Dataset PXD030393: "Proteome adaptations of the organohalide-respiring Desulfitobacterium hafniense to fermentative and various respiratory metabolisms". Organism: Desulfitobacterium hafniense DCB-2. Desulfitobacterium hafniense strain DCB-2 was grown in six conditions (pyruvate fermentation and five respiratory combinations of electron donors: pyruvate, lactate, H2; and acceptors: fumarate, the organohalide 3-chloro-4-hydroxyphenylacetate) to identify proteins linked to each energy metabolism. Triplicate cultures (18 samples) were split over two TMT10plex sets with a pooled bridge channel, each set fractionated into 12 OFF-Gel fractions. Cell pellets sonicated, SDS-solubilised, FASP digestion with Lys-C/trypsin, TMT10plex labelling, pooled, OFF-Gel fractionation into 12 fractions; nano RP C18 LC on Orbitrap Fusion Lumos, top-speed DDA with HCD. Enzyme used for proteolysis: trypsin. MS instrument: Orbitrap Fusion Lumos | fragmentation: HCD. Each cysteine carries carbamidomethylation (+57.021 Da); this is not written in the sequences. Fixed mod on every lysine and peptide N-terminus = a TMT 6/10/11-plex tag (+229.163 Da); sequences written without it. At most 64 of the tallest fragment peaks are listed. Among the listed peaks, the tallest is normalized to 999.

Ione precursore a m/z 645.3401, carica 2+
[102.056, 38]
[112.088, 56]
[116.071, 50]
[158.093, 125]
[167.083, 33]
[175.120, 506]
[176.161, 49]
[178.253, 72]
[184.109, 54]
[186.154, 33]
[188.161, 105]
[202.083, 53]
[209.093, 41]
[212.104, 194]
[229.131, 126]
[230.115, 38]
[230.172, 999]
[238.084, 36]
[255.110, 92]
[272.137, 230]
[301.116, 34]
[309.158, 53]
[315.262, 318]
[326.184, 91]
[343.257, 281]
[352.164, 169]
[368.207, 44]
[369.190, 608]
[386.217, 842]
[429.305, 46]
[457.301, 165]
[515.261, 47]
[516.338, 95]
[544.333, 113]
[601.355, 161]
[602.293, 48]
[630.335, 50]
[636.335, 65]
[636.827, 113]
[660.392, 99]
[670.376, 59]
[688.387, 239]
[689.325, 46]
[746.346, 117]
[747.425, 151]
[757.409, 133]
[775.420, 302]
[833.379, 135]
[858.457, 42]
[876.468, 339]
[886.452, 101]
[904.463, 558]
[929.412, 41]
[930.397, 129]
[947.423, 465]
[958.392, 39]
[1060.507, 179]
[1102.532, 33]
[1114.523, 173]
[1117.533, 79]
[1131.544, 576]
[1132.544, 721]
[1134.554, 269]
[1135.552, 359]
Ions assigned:
175.120: y1 +R
386.217: y3 +PN
515.261: y4 +E
602.293: y5 +S
689.325: y6 +S
746.346: y7 +G
833.379: y8 +S
947.423: y9 +N
343.257: b1 +I
457.301: b2 +N
544.333: b3 +S
601.355: b4 +G
688.387: b5 +S
775.420: b6 +S
904.463: b7 +E
158.093: y1-NH3
272.137: y2-NH3
368.207: y3-H2O
369.190: y3-NH3
929.412: y9-H2O
930.397: y9-NH3
670.376: b5-H2O
757.409: b6-H2O
886.452: b7-H2O
315.262: a1
429.305: a2
516.338: a3
660.392: a5
747.425: a6
876.468: a7
636.335: p-H2O++
636.827: p-NH3++
184.109: int(PN-CO)
202.083: int(NS)
212.104: int(PN)
102.056: immonium E
112.088: immonium R-NH3
230.172: cleaved tag
Top hit: INSGSSEPNR
Certainty: 99%
Runners-up: n/a
Modified residues: only the fixed ones; Formula: C49[13C]4H89N16[15N]O20; Precursor mass error: +6.4 ppm; Bonds covered: 8 of 9; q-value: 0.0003; Protein's organism: Desulfitobacterium hafniense; Measured neutral mass: 1288.666 Da